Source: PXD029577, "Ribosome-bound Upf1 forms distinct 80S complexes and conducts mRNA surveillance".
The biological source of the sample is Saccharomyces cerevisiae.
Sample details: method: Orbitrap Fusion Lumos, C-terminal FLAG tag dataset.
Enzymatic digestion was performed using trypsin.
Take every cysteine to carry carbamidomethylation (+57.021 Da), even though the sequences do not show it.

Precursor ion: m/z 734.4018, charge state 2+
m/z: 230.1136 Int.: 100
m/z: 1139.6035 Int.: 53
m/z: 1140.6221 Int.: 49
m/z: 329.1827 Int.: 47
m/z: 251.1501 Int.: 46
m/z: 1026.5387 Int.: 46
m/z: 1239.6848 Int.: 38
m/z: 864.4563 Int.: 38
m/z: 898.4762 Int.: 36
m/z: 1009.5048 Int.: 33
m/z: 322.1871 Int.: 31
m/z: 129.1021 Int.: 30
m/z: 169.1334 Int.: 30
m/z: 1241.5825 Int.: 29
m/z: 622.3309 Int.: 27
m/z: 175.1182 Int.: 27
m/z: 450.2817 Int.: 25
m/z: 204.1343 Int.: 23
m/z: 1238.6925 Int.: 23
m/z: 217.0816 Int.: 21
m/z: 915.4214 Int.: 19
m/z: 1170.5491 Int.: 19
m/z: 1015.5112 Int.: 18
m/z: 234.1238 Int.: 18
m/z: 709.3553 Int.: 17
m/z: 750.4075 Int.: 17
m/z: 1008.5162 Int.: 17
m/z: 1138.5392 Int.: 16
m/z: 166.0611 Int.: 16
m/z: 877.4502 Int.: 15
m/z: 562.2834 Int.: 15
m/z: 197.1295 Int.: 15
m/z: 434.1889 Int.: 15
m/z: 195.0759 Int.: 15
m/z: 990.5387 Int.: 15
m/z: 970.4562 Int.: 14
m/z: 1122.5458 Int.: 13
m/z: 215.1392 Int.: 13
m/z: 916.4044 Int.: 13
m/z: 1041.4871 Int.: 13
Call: TQVLQYLGDKFR - near certain
Mods: none; Elemental formula: C67H106N18O19; Calculated monoisotopic mass: 1466.7882 Da; Intensity explained: 39%; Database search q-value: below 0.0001; Precursor neutral mass: 1466.789 Da; Residues the ladder does not order: T1-Q2, Y6-L7, G8-D9
What each peak is: 230.1136 (b2); 329.1827 (b3); 1026.5387 (y8); 898.4762 (y7); 1009.5048 (y8-NH3); 322.1871 (y2); 622.3309 (y5); 175.1182 (y1); 450.2817 (y3); 1238.6925 (y10); 1008.5162 (y8-H2O)